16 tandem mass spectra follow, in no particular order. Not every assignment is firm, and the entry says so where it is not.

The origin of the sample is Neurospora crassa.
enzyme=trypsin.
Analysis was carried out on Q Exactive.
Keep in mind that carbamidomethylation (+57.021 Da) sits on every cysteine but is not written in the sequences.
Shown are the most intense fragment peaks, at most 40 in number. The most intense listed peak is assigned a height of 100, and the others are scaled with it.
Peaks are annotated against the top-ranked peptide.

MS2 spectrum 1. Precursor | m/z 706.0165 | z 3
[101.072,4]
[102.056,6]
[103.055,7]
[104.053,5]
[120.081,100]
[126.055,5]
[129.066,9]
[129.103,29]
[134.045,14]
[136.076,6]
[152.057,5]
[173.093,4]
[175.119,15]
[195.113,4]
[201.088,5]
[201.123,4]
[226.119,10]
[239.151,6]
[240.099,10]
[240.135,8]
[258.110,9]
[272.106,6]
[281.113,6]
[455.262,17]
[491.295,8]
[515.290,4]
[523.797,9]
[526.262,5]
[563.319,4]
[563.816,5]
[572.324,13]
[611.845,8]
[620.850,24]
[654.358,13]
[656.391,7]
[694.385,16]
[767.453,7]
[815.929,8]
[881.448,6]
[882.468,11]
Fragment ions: 491.295 y4 | 654.358 y5 | 767.453 y6 | 882.468 y7 | 129.103 y1-H2O | 881.448 y15-H3PO4 2+ | 239.151 b2-H2O | 240.135 b2-NH3 | 120.081 b2-H2O 2+ | 101.072 Q immonium | 102.056 E immonium | 136.076 Y immonium
Top candidate: KQPQLSET[+79.9663]EIDIYTSRK (possible, 45%); KQPQLS[+79.9663]ETEIDIYTSRK (possible, 40%)
These differ only in where the modification sits.
Taxon: Neurospora crassa

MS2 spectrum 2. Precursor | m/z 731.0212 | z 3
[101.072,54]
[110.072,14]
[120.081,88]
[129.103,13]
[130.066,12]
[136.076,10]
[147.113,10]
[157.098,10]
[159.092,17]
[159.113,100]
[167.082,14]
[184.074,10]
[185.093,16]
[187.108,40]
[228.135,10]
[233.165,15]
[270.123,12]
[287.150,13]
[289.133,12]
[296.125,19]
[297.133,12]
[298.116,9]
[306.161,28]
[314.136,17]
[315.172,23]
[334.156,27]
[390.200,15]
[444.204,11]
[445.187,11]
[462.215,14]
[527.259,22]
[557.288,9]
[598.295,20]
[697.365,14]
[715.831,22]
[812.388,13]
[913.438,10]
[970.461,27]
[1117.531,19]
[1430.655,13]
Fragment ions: 147.113 y1 | 390.200 y3 | 527.259 y4 | 598.295 y5 | 697.365 y6 | 812.388 y7 | 913.438 y8 | 970.461 y9 | 1117.531 y10 | 1430.655 y13 | 715.831 y13 2+ | 187.108 b2 | 129.103 y1-H2O | 130.066 y2-NH3 2+ | 159.113 a2 | 157.098 int PS-CO | 167.082 int PS-H2O | 185.093 int PS | 228.135 int VQ | 296.125 int PSE-H2O | 306.161 int WF-CO | 314.136 int PSE | 334.156 int WF | 462.215 int QWF | 101.072 Q immonium | 110.072 H immonium | 120.081 F immonium | 159.092 W immonium
Top candidate: SVQWFLPSEFGTDVAHNEK (confident, 99%)
Backbone bonds with an ion: 11 of 18; Taxon: Neurospora crassa; Stretches of unproven order: S1-V2, Q3-L6, P7-E9, N17-E18

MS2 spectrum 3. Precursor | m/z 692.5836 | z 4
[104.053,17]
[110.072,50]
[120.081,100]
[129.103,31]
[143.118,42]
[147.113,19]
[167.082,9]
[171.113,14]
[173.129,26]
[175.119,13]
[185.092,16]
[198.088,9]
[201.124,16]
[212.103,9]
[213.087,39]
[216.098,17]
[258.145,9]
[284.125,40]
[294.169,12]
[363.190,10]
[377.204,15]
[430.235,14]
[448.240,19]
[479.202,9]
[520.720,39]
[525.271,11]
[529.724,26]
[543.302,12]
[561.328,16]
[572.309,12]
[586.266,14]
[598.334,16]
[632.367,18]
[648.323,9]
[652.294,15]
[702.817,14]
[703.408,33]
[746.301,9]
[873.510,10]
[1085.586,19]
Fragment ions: 147.113 y1 | 377.204 y3 | 448.240 y4 | 561.328 y5 | 632.367 y6 | 703.408 y7 | 873.510 y9 | 1085.586 y11 | 543.302 y11 2+ | 294.169 b2 | 746.301 b6 | 652.294 b11 2+ | 702.817 b12 2+ | 129.103 y1-H2O | 258.145 y2-H2O | 430.235 y4-H2O | 363.190 b3-H3PO4 | 648.323 b6-H3PO4 | 479.202 b8-H2O 2+ | 529.724 b9-H2O 2+ | 586.266 b10-H2O 2+ | 143.118 int GL-CO | 171.113 int GL | 185.092 int PD-CO | 198.088 int NT-H2O | 213.087 int PD | 216.098 int NT | 284.125 int PDA | 525.271 int PDAVAA | 104.053 M immonium | 110.072 H immonium | 120.081 F immonium
Top candidate: RHS[+79.9663]GLDQTTINTMFPDAVAAIATEK (probable, 95%)
Backbone bonds with an ion: 12 of 24; Taxon: Neurospora crassa; Stretches of unproven order: R1-H2, S3-D6, Q7-N11, M13-F14, P15-D16, A17-V18, T23-E24

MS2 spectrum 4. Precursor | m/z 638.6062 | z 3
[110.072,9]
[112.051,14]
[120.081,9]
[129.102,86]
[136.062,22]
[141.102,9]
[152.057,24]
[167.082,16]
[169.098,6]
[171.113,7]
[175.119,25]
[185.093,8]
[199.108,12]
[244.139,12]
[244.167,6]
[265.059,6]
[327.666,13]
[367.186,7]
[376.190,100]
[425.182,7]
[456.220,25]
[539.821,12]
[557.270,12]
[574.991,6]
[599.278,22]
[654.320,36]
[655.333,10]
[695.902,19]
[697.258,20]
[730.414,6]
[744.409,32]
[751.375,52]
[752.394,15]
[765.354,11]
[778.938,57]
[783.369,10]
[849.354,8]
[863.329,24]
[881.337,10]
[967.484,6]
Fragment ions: 175.119 y1 | 849.354 y7 | 425.182 y7 2+ | 697.258 b7 | 881.337 b9 | 244.139 y2-H3PO4 | 456.220 y4-H3PO4 | 557.270 y5-H3PO4 | 654.320 y6-H3PO4 | 327.666 y6-H3PO4 2+ | 751.375 y7-H3PO4 | 376.190 y7-H3PO4 2+ | 599.278 b7-H3PO4 | 783.369 b9-H3PO4 | 863.329 b9-H2O | 967.484 b11-H3PO4 | 141.102 int AP-CO | 167.082 int PS-H2O | 169.098 int AP | 171.113 int PT-CO | 185.093 int PS | 199.108 int PT
Top candidate: KDS[+79.9663]TGGAPSIAPPTPDS[+79.9663]R (possible, 55%); KDST[+79.9663]GGAPSIAPPTPDS[+79.9663]R (unlikely, 30%)
These differ only in where the modification sits.
Taxon: Neurospora crassa

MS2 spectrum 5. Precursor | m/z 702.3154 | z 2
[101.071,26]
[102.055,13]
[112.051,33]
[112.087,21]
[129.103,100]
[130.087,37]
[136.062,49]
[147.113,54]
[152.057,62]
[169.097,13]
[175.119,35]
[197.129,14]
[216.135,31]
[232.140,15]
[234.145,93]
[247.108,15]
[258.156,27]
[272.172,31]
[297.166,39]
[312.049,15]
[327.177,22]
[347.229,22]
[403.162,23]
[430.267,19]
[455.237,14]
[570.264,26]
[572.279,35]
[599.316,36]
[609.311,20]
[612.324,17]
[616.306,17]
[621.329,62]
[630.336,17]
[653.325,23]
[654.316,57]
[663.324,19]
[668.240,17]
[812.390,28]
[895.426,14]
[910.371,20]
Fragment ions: 147.113 y1 | 234.145 y2 | 347.229 y3 | 258.156 b2 | 668.240 b5 | 910.371 b7 | 129.103 y1-H2O | 130.087 y1-NH3 | 216.135 y2-H2O | 430.267 y4-CH4SO | 327.177 b3-H3PO4 | 455.237 b4-H3PO4 | 570.264 b5-H3PO4 | 812.390 b7-H3PO4 | 653.325 prec-H3PO4 2+ | 101.071 Q immonium | 102.055 E immonium | 112.087 R-NH3 immonium
Top candidate: RTS[+79.9663]QDLEM[+15.9949]LSK (probable, 95%)
Backbone bonds with an ion: 6 of 10; Taxon: Neurospora crassa; Stretches of unproven order: R1-T2, S3-D5, L6-E7

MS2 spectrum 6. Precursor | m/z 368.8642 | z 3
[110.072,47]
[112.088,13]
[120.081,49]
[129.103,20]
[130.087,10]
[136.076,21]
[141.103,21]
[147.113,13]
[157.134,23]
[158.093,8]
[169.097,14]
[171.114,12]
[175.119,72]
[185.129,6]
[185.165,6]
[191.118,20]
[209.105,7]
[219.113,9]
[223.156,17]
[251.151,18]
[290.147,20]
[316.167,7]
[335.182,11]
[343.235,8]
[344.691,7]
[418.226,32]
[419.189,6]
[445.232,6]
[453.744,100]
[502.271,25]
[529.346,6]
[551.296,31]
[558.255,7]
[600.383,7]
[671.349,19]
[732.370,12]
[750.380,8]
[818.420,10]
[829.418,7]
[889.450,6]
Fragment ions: 175.119 y1 | 290.147 y2 | 419.189 y3 | 344.691 y5 2+ | 418.226 y6 2+ | 453.744 y7 2+ | 502.271 y8 2+ | 335.182 y8 3+ | 158.093 y1-NH3 | 671.349 y5-NH3 | 818.420 y6-NH3 | 889.450 y7-NH3 | 445.232 y7-NH3 2+ | 171.114 a2 | 141.103 int PA-CO | 169.097 int PA | 191.118 int AF-CO | 219.113 int AF | 316.167 int PAF | 112.088 R-NH3 immonium | 120.081 F immonium
Top candidate: TPAFLREDR (confident, 99%)
Backbone bonds with an ion: 7 of 8; Taxon: Neurospora crassa; Stretches of unproven order: L5-R6

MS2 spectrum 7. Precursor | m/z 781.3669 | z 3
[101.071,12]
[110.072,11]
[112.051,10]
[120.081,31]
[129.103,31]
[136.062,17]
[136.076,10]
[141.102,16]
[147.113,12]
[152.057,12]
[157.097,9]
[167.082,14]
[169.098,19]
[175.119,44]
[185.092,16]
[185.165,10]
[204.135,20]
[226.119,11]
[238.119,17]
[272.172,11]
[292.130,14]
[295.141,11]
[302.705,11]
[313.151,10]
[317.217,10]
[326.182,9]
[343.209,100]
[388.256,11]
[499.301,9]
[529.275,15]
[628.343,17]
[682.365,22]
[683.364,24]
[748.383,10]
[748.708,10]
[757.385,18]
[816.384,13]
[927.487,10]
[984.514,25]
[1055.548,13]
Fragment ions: 175.119 y1 | 343.209 y3 | 529.275 y5 | 628.343 y6 | 757.385 y7 | 927.487 y9 | 984.514 y10 | 1055.548 y11 | 326.182 y3-NH3 | 748.708 prec-H3PO4 3+
Top candidate: SKSTSTS[+79.9663]PSVSSAAGGLEVADPAR (unlikely, 30%); S[+79.9663]KSTSTSPSVSSAAGGLEVADPAR (unlikely, 15%); SKSTSTSPS[+79.9663]VSSAAGGLEVADPAR (unlikely, 10%); SKSTSTSPSVS[+79.9663]SAAGGLEVADPAR (unlikely, 5%)
These differ only in where the modification sits.

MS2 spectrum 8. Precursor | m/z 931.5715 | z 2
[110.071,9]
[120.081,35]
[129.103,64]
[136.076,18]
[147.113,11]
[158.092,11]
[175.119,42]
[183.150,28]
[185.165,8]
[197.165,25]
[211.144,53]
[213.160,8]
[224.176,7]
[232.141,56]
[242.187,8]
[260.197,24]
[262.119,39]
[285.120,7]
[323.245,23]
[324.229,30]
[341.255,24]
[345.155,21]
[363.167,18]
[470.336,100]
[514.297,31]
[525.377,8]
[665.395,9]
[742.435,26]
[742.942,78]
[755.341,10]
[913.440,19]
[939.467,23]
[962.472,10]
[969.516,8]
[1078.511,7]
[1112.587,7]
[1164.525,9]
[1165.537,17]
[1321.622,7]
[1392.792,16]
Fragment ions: 147.113 y1 | 260.197 y2 | 470.336 y4 | 242.187 b2 | 341.255 b3 | 525.377 b5 | 129.103 y1-H2O | 224.176 b2-H2O | 323.245 b3-H2O | 324.229 b3-NH3 | 110.071 H immonium
Top candidate: KLVIALCSEHKIPLIK (probable, 90%)
Backbone bonds with an ion: 6 of 15; Taxon: Neurospora crassa; Stretches of unproven order: K1-L2, I4-A5, L6-I12, P13-L14

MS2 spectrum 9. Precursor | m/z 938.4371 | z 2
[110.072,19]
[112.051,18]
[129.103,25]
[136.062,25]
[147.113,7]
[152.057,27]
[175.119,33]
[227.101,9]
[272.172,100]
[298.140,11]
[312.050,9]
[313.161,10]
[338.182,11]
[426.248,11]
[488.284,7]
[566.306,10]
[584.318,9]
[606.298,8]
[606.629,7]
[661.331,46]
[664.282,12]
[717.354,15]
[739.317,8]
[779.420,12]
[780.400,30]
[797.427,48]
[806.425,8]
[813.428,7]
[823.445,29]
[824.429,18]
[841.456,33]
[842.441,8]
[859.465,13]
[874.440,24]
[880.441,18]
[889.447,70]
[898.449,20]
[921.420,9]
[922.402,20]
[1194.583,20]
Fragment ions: 175.119 y1 | 717.354 y6 | 1194.583 y11 | 313.161 b3-H3PO4 | 426.248 b4-H3PO4 | 584.318 b6-H3PO4 | 664.282 b6-H2O | 889.447 prec-H3PO4 2+
Top candidate: RSS[+79.9663]LASPPPADENVAER (possible, 40%); RS[+79.9663]SLASPPPADENVAER (unlikely, 30%); RSSLAS[+79.9663]PPPADENVAER (unlikely, 15%)
These differ only in where the modification sits.
Taxon: Neurospora crassa

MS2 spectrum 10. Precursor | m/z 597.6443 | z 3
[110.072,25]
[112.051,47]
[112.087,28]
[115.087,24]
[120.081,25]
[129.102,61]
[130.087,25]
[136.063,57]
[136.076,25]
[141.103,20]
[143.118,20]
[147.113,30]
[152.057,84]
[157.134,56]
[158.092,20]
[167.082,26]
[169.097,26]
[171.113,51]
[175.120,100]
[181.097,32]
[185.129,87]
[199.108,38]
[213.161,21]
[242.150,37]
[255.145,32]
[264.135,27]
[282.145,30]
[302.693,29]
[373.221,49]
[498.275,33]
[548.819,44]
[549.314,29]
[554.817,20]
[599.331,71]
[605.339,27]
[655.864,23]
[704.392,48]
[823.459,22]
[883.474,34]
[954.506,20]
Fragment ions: 175.120 y1 | 373.221 y3 | 185.129 b2 | 158.092 y1-NH3 | 823.459 y8-H3PO4 | 498.275 y10-H3PO4 2+ | 554.817 y11-H3PO4 2+ | 605.339 y12-H3PO4 2+ | 655.864 y13-H3PO4 2+ | 704.392 y14-H3PO4 2+ | 157.134 a2 | 112.087 R-NH3 immonium
Top candidate: IATPTTLTAPAGRS[+79.9663]PTR (probable, 95%)
Backbone bonds with an ion: 3 of 16; Taxon: Neurospora crassa; Stretches of unproven order: I1-A2, T3-S14, P15-T16

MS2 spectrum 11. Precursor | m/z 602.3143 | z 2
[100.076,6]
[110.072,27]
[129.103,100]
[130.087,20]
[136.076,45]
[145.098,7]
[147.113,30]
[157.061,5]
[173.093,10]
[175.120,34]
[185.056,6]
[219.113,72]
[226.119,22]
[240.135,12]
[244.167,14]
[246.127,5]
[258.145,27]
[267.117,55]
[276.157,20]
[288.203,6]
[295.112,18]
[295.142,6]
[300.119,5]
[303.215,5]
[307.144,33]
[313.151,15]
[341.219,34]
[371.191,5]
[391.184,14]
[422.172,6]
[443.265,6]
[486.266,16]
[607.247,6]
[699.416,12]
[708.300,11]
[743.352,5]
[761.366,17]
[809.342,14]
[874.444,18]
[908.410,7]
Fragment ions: 147.113 y1 | 276.157 y2 | 391.184 y3 | 761.366 y6 | 874.444 y7 | 443.265 b4 | 129.103 y1-H2O | 130.087 y1-NH3 | 258.145 y2-H2O | 743.352 y6-H2O | 185.056 b2-NH3 | 313.151 b3-NH3 | 371.191 int IEQ
Top candidate: SNKIEQLDEK (confident, 99%)
Backbone bonds with an ion: 5 of 9; Taxon: Neurospora crassa; Stretches of unproven order: S1-K3, E5-L7

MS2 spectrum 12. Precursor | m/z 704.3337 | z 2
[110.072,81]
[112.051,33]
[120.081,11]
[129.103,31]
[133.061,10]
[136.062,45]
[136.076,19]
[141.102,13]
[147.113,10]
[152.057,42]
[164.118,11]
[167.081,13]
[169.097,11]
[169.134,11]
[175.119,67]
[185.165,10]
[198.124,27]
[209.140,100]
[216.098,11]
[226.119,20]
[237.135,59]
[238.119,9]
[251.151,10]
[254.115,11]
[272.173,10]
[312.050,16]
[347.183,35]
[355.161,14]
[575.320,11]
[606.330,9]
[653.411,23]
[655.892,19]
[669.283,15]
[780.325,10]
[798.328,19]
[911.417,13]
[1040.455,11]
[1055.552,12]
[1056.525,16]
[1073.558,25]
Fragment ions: 175.119 y1 | 575.320 y5 | 237.135 b2 | 1073.558 y10-H3PO4 | 347.183 b3-H2O | 209.140 a2 | 110.072 H immonium
Top candidate: HVQIT[+79.9663]SSGTLER (possible, 45%); HVQITS[+79.9663]SGTLER (unlikely, 25%); HVQITSS[+79.9663]GTLER (unlikely, 15%)
These differ only in where the modification sits.
Taxon: Neurospora crassa

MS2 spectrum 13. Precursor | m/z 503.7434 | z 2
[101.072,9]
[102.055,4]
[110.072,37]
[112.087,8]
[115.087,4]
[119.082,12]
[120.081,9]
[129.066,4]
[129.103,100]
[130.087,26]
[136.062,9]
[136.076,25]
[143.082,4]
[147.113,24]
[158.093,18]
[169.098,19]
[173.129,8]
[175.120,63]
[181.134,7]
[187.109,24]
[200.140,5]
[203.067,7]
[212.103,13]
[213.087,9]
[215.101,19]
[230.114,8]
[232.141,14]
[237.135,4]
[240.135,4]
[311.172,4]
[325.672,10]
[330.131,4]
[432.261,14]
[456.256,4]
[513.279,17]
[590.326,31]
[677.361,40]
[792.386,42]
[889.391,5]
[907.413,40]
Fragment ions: 175.120 y1 | 232.141 y2 | 432.261 y4 | 590.326 y6 | 677.361 y7 | 792.386 y8 | 907.413 y9 | 215.101 b2 | 330.131 b3 | 158.093 y1-NH3 | 187.109 a2 | 203.067 int DS | 112.087 R-NH3 immonium
Top candidate: VDDSSASIGR (confident, 99%)
Backbone bonds with an ion: 7 of 9; Taxon: Neurospora crassa; Stretches of unproven order: S5-A6, S7-I8

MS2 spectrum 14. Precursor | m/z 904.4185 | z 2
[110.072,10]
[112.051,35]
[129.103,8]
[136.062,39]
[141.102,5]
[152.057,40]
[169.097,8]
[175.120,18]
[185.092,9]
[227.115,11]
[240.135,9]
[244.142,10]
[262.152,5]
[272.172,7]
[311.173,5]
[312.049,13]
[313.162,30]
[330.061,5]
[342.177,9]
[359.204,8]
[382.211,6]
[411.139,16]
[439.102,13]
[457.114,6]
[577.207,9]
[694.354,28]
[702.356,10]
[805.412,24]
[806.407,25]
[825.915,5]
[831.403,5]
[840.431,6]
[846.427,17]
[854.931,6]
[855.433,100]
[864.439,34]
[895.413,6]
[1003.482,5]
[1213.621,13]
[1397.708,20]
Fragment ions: 175.120 y1 | 262.152 y2 | 359.204 y3 | 702.356 y8 | 831.403 y9 | 1003.482 y11 | 1213.621 y13 | 1397.708 y15 | 244.142 b2 | 411.139 b3 | 342.177 y3-NH3 | 227.115 b2-NH3 | 313.162 b3-H3PO4 | 577.207 b5-H2O | 855.433 prec-H3PO4 2+ | 895.413 prec-H2O 2+ | 141.102 int AP-CO | 169.097 int AP | 185.092 int PS | 240.135 int AAP
Top candidate: SRS[+79.9663]PSPLTAEGGSAAPSR (confident, 99%)
Backbone bonds with an ion: 9 of 17; Taxon: Neurospora crassa; Stretches of unproven order: S1-R2, P4-S5, P6-L7, T8-A9, G11-A15

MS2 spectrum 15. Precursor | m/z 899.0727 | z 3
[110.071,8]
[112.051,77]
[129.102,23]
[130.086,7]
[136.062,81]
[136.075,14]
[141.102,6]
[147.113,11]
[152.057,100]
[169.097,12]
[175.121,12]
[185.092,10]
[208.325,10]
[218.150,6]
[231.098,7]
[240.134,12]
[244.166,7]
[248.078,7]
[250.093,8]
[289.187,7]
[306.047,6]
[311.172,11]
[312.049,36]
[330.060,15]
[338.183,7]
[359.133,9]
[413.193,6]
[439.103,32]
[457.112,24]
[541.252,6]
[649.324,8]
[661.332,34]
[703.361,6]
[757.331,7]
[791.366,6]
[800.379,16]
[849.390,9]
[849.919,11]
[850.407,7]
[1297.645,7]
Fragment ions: 147.113 y1 | 218.150 y2 | 289.187 y3 | 703.361 y7 | 129.102 y1-H2O | 130.086 y1-NH3 | 1297.645 y14-H3PO4 | 649.324 y14-H3PO4 2+ | 185.092 b2-H2O
Top candidate: TTEAAPAAAASTEQPAASS[+79.9663]AQGEEVAAK (unlikely, 35%); TTEAAPAAAASTEQPAAS[+79.9663]SAQGEEVAAK (unlikely, 25%)
These differ only in where the modification sits.

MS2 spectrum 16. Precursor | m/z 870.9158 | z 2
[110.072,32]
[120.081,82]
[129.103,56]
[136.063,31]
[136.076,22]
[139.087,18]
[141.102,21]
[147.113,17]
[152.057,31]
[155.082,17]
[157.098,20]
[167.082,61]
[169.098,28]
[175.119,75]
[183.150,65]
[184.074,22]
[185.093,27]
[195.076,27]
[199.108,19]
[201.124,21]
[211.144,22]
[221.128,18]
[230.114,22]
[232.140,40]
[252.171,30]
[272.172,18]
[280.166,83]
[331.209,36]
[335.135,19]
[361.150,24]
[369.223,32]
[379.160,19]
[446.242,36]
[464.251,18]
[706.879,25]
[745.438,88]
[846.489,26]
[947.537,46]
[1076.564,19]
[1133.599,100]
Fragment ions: 175.119 y1 | 232.140 y2 | 331.209 y3 | 745.438 y7 | 846.489 y8 | 947.537 y9 | 1076.564 y10 | 1133.599 y11 | 706.879 y14-H3PO4 2+ | 120.081 F immonium
Top candidate: ETS[+79.9663]PIGETTPFGIVGR (probable, 95%)
Backbone bonds with an ion: 8 of 15; Taxon: Neurospora crassa; Stretches of unproven order: E1-I5, P10-I13